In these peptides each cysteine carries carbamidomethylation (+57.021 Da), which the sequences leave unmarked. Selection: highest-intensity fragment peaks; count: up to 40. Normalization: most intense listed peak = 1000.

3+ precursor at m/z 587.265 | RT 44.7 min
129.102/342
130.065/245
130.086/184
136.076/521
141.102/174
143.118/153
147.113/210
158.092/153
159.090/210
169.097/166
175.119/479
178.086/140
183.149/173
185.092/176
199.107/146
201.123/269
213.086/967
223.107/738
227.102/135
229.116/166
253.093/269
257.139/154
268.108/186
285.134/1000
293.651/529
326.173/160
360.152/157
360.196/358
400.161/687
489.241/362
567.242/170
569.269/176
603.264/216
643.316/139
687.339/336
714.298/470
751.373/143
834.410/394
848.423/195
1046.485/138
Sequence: FHDWQPDFTPENAR (confidence 99%)
Modifications: none; Elemental formula: C80H106N22O24; Calculated mass: 1758.7750 Da; Source protein: UPF0246 protein YaaA (yaaA, Q8XA76); Residues: 64-77; Protein's organism: Escherichia coli; Neutral mass: 1758.773 Da
Annotated peaks:
* 175.12 = y1
* 360.20 = y3
* 489.24 = y4
* 293.65 = y5(2+)
* 687.34 = y6
* 834.41 = y7
* 1046.49 = y9
* 285.13 = b2
* 400.16 = b3
* 714.30 = b5
* 158.09 = y1-NH3
* 569.27 = y5-NH3
* 257.14 = a2
* 185.09 = internal PD-CO
* 199.11 = internal TP
* 213.09 = internal PD
* 227.10 = internal PE
* 253.09 = internal HD
* 360.15 = internal PDF
* 159.09 = immonium W

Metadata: The material is from Escherichia coli. Digestion of the proteins employed trypsin. Peptides were fragmented with HCD and the spectra were recorded on Q Exactive.